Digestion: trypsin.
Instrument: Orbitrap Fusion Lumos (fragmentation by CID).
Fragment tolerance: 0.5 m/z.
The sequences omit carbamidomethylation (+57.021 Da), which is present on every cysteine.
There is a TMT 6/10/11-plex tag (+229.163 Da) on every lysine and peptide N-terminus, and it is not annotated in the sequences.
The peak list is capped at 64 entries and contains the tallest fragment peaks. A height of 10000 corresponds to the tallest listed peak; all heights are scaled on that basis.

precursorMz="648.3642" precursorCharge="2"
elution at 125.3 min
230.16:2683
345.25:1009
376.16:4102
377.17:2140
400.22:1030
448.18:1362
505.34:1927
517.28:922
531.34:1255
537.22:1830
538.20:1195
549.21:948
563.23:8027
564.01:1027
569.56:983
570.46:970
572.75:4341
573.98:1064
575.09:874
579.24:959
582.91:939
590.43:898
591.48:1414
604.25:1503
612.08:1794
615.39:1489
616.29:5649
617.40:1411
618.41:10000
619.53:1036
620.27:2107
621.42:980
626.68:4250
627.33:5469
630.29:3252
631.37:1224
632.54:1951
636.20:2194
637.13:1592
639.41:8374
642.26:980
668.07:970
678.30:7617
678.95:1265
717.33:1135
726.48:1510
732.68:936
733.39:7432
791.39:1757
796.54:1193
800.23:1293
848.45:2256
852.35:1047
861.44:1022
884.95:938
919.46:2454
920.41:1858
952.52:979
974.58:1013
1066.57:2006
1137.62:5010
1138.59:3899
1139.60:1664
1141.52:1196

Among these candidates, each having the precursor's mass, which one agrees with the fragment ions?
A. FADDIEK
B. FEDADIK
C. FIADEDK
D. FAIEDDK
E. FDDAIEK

A
Compare the matched b and y ions: 11 for A, 6 for B, 5 for C, 6 for D and 9 for E.

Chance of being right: 99%
Fragment annotation: 376.16: y1 | 505.34: y2 | 618.41: y3 | 733.39: y4 | 848.45: y5 | 919.46: y6 | 377.17: b1 | 448.18: b2 | 563.23: b3 | 678.30: b4 | 791.39: b5 | 639.41: precursor-18^2+ | 619.53: y3 13C